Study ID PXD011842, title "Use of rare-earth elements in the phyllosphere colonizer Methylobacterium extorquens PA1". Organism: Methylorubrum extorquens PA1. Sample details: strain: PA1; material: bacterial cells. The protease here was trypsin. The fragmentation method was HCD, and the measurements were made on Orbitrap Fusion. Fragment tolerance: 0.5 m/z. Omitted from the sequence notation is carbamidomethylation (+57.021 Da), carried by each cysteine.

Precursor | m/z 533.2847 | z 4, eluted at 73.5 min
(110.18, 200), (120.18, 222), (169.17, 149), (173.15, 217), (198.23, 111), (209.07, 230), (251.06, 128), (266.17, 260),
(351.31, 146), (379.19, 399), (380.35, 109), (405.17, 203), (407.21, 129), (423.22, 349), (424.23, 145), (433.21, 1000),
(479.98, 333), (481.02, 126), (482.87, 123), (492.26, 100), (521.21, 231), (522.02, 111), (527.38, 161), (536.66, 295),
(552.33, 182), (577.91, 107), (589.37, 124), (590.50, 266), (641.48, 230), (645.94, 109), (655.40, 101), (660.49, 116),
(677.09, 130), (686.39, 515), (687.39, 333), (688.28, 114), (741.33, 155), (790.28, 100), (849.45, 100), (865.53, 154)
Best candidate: HATIEPATHLPLAQLHFFS 99%
Modifications: none
Calculated monoisotopic mass: 2129.1058 Da
Precursor error: +1.8 ppm
Bonds covered: 8 of 18
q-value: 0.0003
From protein: Urease subunit alpha (ureC, A0A1S1P8W5)
Protein positions: 554-572
Organism: Methylorubrum extorquens
Measured neutral mass: 2129.110 Da
Residues the ladder does not order: H1-A2, T3-I4, P6-T8, P11-L12, Q14-S19
What each peak is: b4 (423.22), b9++ (479.98), b10++ (536.66), b2 (209.07), b12++ or y17+++ (641.48), Imm-F (120.18), b4-H2O (405.17), b5 (552.33), b10-H2O++ or y14+++ (527.38), y13++ or b14++ (741.33), b13++ (677.09), b16+++ or y10-H2O++ (577.91), y11++ (655.40), y7 (849.45), y14++ (790.28)